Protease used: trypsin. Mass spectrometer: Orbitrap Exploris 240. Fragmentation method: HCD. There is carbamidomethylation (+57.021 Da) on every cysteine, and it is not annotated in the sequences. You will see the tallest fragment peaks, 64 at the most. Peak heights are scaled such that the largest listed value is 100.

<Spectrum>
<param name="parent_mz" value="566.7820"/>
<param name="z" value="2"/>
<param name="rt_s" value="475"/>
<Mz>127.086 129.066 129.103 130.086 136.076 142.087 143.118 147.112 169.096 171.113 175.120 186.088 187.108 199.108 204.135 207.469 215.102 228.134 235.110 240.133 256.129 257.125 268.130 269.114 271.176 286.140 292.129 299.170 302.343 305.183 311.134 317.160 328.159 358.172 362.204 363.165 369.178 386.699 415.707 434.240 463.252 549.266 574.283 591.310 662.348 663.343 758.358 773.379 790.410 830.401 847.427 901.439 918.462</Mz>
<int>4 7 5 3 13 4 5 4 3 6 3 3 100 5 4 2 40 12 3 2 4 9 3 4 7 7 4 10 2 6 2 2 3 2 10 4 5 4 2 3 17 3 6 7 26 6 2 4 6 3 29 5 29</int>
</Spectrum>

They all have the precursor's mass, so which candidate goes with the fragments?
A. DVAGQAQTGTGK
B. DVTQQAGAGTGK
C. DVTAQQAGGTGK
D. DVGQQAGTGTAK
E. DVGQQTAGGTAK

DVAGQAQTGTGK, labeled A. b and y ions matched to peaks: 12 for A, 6 for B, 6 for C, 3 for D and 3 for E.

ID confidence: 99%
Matched peaks: a2 (187.108) | b2 (215.102) | y10 (918.462) | y9 (847.427) | y7 (662.348) | y5 (463.252) | VAG internal (228.134) | y4 (362.204) | AGQ internal (257.125) | b3 (286.140) | AG internal (129.066) | y6 (591.310) | y3 (305.183) | VA internal (171.113) | y8 (790.410) | y6-17 (574.283) | y1-18 (129.103) | y10-17 (901.439) | VA-28 internal (143.118) | y8-18(2+) (386.699) | y2 (204.135) | y1 (147.112) | y8-17 (773.379) | GQ internal (186.088) | y9-17 (830.401) | b3-18 (268.130) | QAQ internal (328.159) | y1-17 (130.086) | y9-17(2+) (415.707) | AQTG internal (358.172)